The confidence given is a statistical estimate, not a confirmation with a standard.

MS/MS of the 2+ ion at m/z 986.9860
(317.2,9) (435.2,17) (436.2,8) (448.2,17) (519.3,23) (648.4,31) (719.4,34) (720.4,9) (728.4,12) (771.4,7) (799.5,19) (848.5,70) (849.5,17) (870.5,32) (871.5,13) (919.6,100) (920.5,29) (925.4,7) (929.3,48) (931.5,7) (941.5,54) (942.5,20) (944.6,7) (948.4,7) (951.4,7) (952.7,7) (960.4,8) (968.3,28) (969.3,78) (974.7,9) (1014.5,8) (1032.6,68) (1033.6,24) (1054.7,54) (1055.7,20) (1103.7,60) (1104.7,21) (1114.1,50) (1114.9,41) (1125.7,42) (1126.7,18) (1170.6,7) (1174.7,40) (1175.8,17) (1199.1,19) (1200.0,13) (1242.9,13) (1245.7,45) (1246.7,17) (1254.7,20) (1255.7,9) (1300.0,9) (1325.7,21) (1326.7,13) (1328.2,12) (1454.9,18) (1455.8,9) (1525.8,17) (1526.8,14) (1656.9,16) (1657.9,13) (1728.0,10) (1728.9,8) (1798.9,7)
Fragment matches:
317.2 → y3 +AAR
448.2 → y4 +M
519.3 → y5 +A
648.4 → y6 +E
719.4 → y7 +A
848.5 → y8 +E
919.6 → y9 +A
1032.6 → y10 +L
1103.7 → y11 +A
1174.7 → y12 +A
1245.7 → y13 +A
951.4 → y19(2+)
728.4 → b7
799.5 → b8 +A
870.5 → b9 +A
941.5 → b10 +A
1054.7 → b11 +L
1125.7 → b12 +A
1254.7 → b13 +E
1325.7 → b14 +A
1454.9 → b15 +E
1525.8 → b16 +A
1656.9 → b17 +M
1728.0 → b18 +A
1798.9 → b19 +A
1014.5 → y10-18
771.4 → a8
720.4 → y7+i
849.5 → y8+i
871.5 → b9+i
920.5 → y9+i
942.5 → b10+i
1033.6 → y10+i
1055.7 → b11+i
1104.7 → y11+i
1126.7 → b12+i
1175.8 → y12+i
1246.7 → y13+i
1255.7 → b13+i
1326.7 → b14+i
1455.8 → b15+i
1526.8 → b16+i
1657.9 → b17+i
1728.9 → b18+i
Interpretation: AAVEDEIAAALAEAEAMAAR
Match confidence: confident, 99%
Modified residues: none; Molecular formula: C82H137N23O31S; Precursor mass error: +0.1 ppm; Cleavages seen: 14 of 19; Taxon: Chlamydomonas reinhardtii; Order taken from the database: A2-I7

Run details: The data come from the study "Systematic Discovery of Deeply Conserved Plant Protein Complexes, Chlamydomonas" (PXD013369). The sample is from Chlamydomonas reinhardtii. Co-fractionation mass spectrometry (CF-MS) of Chlamydomonas reinhardtii native protein extracts, used to find conserved plant protein complexes. Whole-organism extract of strain UTEX 90 was separated by size exclusion and by ion exchange chromatography. An attempted nuclear extract of the cell-wall-less strain UTEX 2337 was separated by size exclusion. Each fraction was analysed by LC-MS/MS. Experimental condition: run type: fraction series; strain: UTEX 2337 (cell wall-less); material: whole cells; extract: nuclear extract (CelLytic PN kit); method: size exclusion fractionation (BioSep-SEC-s4000), Orbitrap Fusion; fraction: 27. Protease for the digest: trypsin. Low-resolution MS/MS; allow 0.5 m/z on fragment masses.